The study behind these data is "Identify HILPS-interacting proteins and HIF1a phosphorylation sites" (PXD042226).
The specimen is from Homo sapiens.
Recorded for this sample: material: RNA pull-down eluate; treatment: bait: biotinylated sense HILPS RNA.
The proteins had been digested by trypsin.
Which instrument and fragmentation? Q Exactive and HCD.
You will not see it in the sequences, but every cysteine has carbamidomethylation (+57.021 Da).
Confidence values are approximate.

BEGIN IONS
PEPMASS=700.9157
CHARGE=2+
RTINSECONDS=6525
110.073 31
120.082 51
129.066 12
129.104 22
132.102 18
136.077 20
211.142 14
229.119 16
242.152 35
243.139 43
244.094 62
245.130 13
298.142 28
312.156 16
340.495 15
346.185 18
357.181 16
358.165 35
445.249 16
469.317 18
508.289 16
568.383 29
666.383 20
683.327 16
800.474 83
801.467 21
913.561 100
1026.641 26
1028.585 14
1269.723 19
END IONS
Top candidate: KNLLVTMLIDQL [99%]
Mods: none | Bonds covered: 6 of 11 | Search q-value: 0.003 | From protein: Acetyl-CoA carboxylase 1 (ACACA, Q13085) | Location: 1037-1048 | Measured neutral mass: 1399.817 Da
Labelled peaks: 132.102 (y(1)), 229.119 (internal ID), 242.152 (y(2)-18), 244.094 (internal DQ), 245.130 (internal ML), 357.181 (y(3)-18), 358.165 (y(3)-17), 445.249 (internal LVTM), 469.317 (b(4)), 568.383 (b(5)), 800.474 (b(7)), 913.561 (b(8)), 1026.641 (b(9)), 1028.585 (y(9)-17), 1269.723 (b(11))